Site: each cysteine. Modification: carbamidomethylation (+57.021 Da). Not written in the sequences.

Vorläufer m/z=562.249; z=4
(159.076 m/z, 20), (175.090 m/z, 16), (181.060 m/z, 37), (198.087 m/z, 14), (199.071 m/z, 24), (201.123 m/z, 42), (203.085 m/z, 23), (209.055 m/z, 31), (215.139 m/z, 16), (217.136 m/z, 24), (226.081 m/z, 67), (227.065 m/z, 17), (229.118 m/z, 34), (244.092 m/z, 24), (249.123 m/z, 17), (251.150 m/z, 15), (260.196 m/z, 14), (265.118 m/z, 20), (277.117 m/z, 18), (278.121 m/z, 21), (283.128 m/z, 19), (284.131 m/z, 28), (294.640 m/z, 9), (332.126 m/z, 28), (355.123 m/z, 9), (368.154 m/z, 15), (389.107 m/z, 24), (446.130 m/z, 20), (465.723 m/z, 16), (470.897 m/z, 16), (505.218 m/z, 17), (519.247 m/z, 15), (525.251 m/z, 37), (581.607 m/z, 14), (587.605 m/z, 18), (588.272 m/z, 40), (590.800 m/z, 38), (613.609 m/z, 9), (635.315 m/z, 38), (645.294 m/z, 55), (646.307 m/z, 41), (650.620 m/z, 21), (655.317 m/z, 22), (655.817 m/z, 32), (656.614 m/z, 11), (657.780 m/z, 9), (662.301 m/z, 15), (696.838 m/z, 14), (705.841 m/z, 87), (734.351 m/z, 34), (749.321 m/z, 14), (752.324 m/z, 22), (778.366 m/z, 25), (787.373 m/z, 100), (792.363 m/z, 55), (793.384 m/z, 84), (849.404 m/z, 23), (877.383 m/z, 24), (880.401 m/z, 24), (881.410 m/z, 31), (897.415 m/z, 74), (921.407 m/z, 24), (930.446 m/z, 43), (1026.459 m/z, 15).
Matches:
1. ENENGEYTEHLHSASCQIK (85%)
2. other (15%)
Molecular formula: C92H140N28O36S
Share of listed intensity explained: 42%
Backbone bonds with an ion: 10 of 18
Peaks accounted for: y13++ (787.373); y12++ (705.841); y7+ (793.384); b2-H2O+ (226.081); y8+ (930.446); y11-H2O++ (646.307); y5+ (635.315); y10++ (590.800); y13+++ (525.251); y11++ M+1 (655.817); y13-H2O++ (778.366); b2+ (244.092); y15++ (880.401); y11++ (655.317); b2-NH3+ (227.065); y12+++ (470.897); y8++ (465.723); TEH internal (368.154); y2+ (260.196); y12-H2O++ (696.838); b3-H2O+ (355.123)

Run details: Biological source: Homo sapiens. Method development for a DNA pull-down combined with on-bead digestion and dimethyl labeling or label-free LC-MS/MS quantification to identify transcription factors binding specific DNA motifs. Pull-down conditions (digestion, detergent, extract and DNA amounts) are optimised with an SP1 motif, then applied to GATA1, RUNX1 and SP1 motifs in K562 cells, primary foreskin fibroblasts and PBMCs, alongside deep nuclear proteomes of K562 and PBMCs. The sample was digested using trypsin. Ion dissociation was performed by HCD.